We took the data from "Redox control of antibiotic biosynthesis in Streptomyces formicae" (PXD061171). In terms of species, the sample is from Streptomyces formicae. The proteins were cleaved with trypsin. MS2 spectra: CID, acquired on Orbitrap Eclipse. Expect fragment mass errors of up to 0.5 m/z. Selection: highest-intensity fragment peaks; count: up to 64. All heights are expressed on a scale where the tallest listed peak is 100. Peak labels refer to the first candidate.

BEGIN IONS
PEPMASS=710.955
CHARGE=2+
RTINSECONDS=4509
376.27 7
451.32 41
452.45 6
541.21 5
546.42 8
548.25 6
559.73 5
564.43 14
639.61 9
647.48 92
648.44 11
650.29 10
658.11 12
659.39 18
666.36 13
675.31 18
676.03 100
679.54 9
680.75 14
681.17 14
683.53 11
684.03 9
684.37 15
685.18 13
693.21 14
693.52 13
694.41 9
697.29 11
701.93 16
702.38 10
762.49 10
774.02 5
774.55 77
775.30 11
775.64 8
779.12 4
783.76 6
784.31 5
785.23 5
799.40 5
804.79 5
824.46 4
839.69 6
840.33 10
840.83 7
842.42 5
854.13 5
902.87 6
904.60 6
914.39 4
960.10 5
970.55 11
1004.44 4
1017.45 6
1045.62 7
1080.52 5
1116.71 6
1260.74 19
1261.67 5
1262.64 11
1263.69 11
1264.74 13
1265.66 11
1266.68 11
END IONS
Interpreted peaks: 451.32 -> y1 +K[TMTpro], 647.48 -> y3 +PV, 762.49 -> y4 +D, 1045.62 -> y7 +GLL, 376.27 -> b1 +[TMTpro]-A, 546.42 -> b3 +GL, 659.39 -> b4 +L, 774.55 -> b5 +D, 970.55 -> b7 +PV, 701.93 -> prec-H2O++, 452.45 -> y1 M+1, 648.44 -> y3 M+1
Putative peptide: [TMTpro]-AGLLDPVK[TMTpro]
Match probability: 0.95
Not ruled out: -
Mods: a TMTpro tag on the N-terminus and a TMTpro tag on K8
Molecular formula: C53[13C]14H115N11[15N]4O17
Calculated monoisotopic mass: 1419.8946 Da
Share of listed intensity explained: 36%
Backbone bonds with an ion: 5 of 7
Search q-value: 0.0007
Protein match: Chaperonin GroEL (groEL, A0A291QDT9)
Position in protein: 491-498
Species: Streptomyces formicae
Precursor neutral mass: 1419.895 Da